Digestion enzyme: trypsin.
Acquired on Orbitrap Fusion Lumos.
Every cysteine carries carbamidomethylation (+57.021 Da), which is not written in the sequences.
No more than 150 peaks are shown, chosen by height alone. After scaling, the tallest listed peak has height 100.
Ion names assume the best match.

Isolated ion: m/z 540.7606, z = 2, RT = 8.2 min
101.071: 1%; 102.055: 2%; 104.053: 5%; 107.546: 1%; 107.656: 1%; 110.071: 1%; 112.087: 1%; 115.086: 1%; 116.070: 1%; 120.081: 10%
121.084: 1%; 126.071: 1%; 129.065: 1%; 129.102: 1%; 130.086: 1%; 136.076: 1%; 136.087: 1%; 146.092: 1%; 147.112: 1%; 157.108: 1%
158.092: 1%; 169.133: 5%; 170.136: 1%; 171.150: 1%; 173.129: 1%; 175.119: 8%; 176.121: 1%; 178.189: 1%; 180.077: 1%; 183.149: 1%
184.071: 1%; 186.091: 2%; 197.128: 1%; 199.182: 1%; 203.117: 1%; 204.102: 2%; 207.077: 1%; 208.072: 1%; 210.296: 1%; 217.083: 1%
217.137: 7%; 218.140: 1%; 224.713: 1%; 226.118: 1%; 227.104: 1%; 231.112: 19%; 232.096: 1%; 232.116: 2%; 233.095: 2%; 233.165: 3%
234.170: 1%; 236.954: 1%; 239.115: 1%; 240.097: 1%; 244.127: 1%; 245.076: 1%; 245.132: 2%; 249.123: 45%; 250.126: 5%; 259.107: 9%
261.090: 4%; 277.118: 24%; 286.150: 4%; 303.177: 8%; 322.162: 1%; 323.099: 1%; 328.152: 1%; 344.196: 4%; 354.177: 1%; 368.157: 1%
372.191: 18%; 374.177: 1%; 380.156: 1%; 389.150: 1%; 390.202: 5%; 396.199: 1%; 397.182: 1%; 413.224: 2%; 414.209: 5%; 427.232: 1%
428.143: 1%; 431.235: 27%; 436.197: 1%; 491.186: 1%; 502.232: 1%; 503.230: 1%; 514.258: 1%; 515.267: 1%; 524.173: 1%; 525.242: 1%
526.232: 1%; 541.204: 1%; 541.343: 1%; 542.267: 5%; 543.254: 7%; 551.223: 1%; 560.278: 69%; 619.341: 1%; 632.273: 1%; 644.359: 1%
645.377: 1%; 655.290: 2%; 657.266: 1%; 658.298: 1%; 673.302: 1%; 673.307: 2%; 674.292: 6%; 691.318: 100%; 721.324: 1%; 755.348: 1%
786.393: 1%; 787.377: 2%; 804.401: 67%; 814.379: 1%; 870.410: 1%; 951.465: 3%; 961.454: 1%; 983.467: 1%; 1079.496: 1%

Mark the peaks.
175.119 (y1 +R), 303.177 (y2 +Q), 431.235 (y3 +Q), 560.278 (y4 +E), 691.318 (y5 +M), 804.401 (y6 +L), 951.465 (y7 +F), 277.118 (b2 +EF), 390.202 (b3 +L), 157.108 (y1-H2O), 158.092 (y1-NH3), 286.150 (y2-NH3), 413.224 (y3-H2O), 414.209 (y3-NH3), 542.267 (y4-H2O), 543.254 (y4-NH3), 673.307 (y5-H2O), 674.292 (y5-NH3), 786.393 (y6-H2O), 787.377 (y6-NH3), 259.107 (b2-H2O), 372.191 (b3-H2O), 503.230 (b4-H2O), 632.273 (b5-H2O), 102.055 (a1), 249.123 (a2), 217.137 (internal LM-CO), 233.095 (internal ME-CO), 245.132 (internal LM), 261.090 (internal ME), 374.177 (internal LME), 389.150 (internal MEQ), 502.232 (internal LMEQ), 101.071 (immonium Q), 104.053 (immonium M), 112.087 (immonium R-NH3), 120.081 (immonium F), 121.084 (immonium F isotope), 176.121 (y1 isotope), 218.140 (internal LM-CO isotope), 250.126 (a2 isotope)

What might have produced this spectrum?
EFLMEQQR
Confidence in the match: 0.99

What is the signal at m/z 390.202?
The ion observed at m/z 390.202 is b3. It represents the first 3 residues (EFL), charge 1+.

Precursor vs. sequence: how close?
Theoretical m/z 540.7608; mass error -0.3 ppm.